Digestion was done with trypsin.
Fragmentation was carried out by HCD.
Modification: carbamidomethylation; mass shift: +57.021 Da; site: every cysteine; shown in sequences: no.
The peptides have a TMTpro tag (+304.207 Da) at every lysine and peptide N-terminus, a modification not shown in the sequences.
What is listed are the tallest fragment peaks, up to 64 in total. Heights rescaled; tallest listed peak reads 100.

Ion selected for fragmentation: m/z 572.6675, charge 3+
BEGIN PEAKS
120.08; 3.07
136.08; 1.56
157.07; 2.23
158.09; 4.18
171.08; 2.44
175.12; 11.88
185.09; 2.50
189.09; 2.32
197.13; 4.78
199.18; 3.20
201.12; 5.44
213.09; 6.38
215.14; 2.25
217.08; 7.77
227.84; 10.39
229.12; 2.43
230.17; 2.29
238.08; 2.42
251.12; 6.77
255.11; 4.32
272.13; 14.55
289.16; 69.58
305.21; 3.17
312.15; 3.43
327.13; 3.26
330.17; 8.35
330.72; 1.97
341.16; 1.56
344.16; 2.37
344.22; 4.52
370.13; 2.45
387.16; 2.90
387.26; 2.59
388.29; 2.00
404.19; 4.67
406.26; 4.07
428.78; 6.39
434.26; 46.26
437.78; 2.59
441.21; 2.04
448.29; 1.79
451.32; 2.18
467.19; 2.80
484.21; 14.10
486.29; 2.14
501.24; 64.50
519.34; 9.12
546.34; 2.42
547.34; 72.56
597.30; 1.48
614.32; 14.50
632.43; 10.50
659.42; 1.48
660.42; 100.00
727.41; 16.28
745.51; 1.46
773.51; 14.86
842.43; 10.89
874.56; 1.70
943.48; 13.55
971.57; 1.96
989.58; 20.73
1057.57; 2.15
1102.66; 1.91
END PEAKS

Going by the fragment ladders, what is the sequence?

Taking the precursor at m/z 572.6675 with its charge of 3+, we get a neutral mass of 1714.981 Da.

y fragments, read from the C-terminus, starting with one water and one proton (19.018):
y1 175.12: +156.10 = R
y2 289.16: +114.04 = N
y3 404.19: +115.03 = D
y4 501.24: +97.05 = P
y5 614.32: +113.08 = L/I
y6 727.41: +113.09 = L/I
y7 842.43: +115.02 = D
y8 943.48: +101.05 = T
Step from the last y ion to MH+: 772.51 = a gap that this step does not resolve

Stepping through the b ions from the N-terminus, beginning from a proton (1.007):
b1 434.26: +433.25 = E with the terminal +304.21
b2 547.34: +113.08 = L/I
b3 660.42: +113.08 = L/I
b4 773.51: +113.09 = L/I
b5 874.56: +101.05 = T
b6 989.58: +115.02 = D
b7 1102.66: +113.08 = L/I

With a calculated mass of 1714.979 Da, ELLITDLLPDNR is the matched peptide. The mass differences alone cannot distinguish L from I.

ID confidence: firm, 99%
Fragment annotation: 660.42 b3 | 547.34 b2 | 289.16 y2 | 501.24 y4 | 434.26 b1 | 989.58 b6 | 727.41 y6 | 773.51 b4 | 272.13 y2-NH3 | 614.32 y5 | 484.21 y4-NH3 | 943.48 y8 | 175.12 y1 | 842.43 y7 | 632.43 a3 | 519.34 a2 | 330.17 internal-ITD | 217.08 internal-TD | 251.12 y4++ | 213.09 internal-PD | 201.12 internal-DL-CO | 197.13 internal-IT-H2O | 404.19 y3 | 158.09 y1-NH3 | 406.26 a1 | 312.15 internal-ITD-H2O | 327.13 internal-PDN | 305.21 intact tag | 387.16 y3-NH3 | 185.09 internal-PD-CO | 229.12 internal-DL | 189.09 internal-TD-CO | 215.14 internal-IT | 971.57 b6-H2O | 1102.66 b7 | 874.56 b5 | 597.30 y5-NH3 | 745.51 a4